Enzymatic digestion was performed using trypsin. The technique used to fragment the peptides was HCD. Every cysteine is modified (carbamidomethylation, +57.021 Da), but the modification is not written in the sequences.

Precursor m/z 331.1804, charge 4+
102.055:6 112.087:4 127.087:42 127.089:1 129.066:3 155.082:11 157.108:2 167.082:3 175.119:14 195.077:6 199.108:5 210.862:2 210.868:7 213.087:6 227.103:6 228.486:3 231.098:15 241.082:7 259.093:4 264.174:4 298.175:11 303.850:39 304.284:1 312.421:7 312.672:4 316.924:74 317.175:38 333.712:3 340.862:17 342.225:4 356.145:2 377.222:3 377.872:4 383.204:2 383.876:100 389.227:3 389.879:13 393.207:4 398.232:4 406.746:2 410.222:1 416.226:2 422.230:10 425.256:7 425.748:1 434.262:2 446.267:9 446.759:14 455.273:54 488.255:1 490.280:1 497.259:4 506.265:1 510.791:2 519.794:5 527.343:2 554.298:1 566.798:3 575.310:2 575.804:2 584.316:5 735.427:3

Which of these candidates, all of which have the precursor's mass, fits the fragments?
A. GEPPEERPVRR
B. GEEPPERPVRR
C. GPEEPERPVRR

C, namely GPEEPERPVRR. Compare the matched b and y ions: 9 for A, 10 for B and 14 for C.

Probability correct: 0.99
Matched peaks: 175.119 (y1 +R) | 527.343 (y4 +PVR) | 264.174 (y4^2) | 342.225 (y5^2 +R) | 228.486 (y5^3) | 406.746 (y6^2 +E) | 455.273 (y7^2 +P) | 303.850 (y7^3) | 519.794 (y8^2 +E) | 584.316 (y9^2 +E) | 389.879 (y9^3) | 422.230 (y10^3 +P) | 316.924 (y10^4) | 155.082 (b2 +GP) | 383.204 (b10^3) | 157.108 (y1-18) | 333.712 (y5-17^2) | 398.232 (y6-17^2) | 446.267 (y7-18^2) | 446.759 (y7-17^2) | 510.791 (y8-18^2) | 575.310 (y9-18^2) | 575.804 (y9-17^2) | 127.087 (a2) | 356.145 (int PEE) | 735.427 (int PERPVR) | 102.055 (immonium E) | 112.087 (immonium R-17) | 317.175 (y10^4 iso1)